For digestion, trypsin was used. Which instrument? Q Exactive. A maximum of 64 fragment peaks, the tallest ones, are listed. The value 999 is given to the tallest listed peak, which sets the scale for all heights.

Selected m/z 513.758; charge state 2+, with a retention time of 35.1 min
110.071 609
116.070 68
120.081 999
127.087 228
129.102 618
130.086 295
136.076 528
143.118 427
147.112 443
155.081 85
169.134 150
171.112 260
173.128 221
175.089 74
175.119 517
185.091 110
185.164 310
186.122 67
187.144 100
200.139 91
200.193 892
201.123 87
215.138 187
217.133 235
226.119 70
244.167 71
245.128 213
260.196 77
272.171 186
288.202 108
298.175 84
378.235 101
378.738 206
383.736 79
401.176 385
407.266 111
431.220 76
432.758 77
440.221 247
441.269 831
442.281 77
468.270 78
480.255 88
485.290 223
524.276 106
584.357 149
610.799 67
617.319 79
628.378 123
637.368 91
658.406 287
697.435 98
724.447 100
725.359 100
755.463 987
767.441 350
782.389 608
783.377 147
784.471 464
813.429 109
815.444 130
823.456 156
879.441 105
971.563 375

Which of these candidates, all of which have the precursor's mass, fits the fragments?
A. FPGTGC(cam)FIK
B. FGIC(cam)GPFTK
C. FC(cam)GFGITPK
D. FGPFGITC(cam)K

A.

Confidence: 0.99
Ion assignments:
| m/z | ion |
|---|---|
| 147.112 | y1 +K |
| 260.196 | y2 +I |
| 407.266 | y3 +F |
| 725.359 | y6 +TGC(cam) |
| 782.389 | y7 +G |
| 879.441 | y8 +P |
| 440.221 | y8++ |
| 245.128 | b2 +FP |
| 129.102 | y1-H2O |
| 130.086 | y1-NH3 |
| 431.220 | y8-H2O++ |
| 217.133 | a2 |
| 120.081 | imm(F) |